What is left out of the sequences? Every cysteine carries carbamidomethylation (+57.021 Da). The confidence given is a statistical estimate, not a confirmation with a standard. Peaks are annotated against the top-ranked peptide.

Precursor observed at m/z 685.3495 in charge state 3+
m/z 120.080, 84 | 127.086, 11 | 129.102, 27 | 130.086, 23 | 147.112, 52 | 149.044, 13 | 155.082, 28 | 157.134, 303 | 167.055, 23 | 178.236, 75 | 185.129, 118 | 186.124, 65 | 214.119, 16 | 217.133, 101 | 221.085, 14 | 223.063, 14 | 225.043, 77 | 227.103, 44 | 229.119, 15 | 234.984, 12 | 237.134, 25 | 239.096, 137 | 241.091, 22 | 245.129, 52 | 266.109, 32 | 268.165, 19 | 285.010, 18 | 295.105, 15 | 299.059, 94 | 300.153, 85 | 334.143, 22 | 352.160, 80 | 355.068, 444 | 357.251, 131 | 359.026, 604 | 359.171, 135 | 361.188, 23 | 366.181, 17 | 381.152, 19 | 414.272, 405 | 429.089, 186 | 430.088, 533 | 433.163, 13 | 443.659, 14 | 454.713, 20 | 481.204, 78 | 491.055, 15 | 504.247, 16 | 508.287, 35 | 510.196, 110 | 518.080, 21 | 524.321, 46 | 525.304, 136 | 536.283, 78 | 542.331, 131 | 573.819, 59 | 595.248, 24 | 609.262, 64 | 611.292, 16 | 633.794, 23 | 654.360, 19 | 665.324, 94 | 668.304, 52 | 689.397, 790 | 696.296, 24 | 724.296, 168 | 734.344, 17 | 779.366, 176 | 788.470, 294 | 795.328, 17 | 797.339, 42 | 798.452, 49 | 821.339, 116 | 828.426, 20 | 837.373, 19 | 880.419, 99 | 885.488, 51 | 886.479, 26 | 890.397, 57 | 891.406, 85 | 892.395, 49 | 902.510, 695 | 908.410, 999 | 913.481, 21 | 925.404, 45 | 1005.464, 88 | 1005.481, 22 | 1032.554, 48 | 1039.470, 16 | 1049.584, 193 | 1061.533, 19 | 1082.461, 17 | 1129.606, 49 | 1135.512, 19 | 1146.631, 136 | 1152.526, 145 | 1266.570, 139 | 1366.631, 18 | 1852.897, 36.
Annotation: 120.08 -> imm(F) | 127.09 -> internal GP-CO | 129.10 -> y1-H2O | 130.09 -> y1-NH3 | 147.11 -> y1 | 155.08 -> internal GP | 157.13 -> a2 | 185.13 -> b2 | 186.12 -> internal NV-CO | 214.12 -> internal NV | 217.13 -> internal PF-CO | 227.10 -> internal EP | 229.12 -> internal LD | 237.13 -> internal VH | 245.13 -> internal PF | 268.17 -> internal GPL | 300.15 -> b3 | 352.16 -> internal DVH | 357.25 -> y3 | 359.17 -> internal PFN | 361.19 -> internal FNV | 381.15 -> internal HEN | 414.27 -> y4 | 454.71 -> b8 2+ | 481.20 -> internal DVHE | 508.29 -> a5 | 510.20 -> internal HENE | 525.30 -> y5-NH3 | 536.28 -> b5 | 542.33 -> y5 | 573.82 -> y10 2+ | 633.79 -> b11 2+ | 665.32 -> b6 | 689.40 -> y6 | 779.37 -> b7 | 788.47 -> y7 | 828.43 -> y14 2+ | 880.42 -> a8 | 885.49 -> y8-NH3 | 890.40 -> b8-H2O | 902.51 -> y8 | 908.41 -> b8 | 1005.46 -> b9 | 1032.55 -> y9-NH3 | 1049.58 -> y9 | 1129.61 -> y10-NH3 | 1135.51 -> b10-NH3 | 1146.63 -> y10 | 1152.53 -> b10 | 1266.57 -> b11 | 1852.90 -> y16-NH3
Proposed sequence: ALDVHENEPFNVFQGPLK (0.99)
Mods: none; Chemical formula: C94H140N24O28; Error: -0.1 ppm; Intensity explained: 66%; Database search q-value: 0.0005; Measured neutral mass: 2053.027 Da; Order taken from the database: A1-L2, P16-L17

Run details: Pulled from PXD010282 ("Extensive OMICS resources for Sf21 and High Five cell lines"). Species in the dataset: Spodoptera frugiperda and Trichoplusia ni. Sample conditions: strain: High Five; material: cells; extract: tryptic peptides, high pH reversed-phase prefractionated; method: MaxQuant Andromeda peak list, HCD FTMS. Cleaved with trypsin. The software merged each recognised isotope cluster into one peak at charge 1.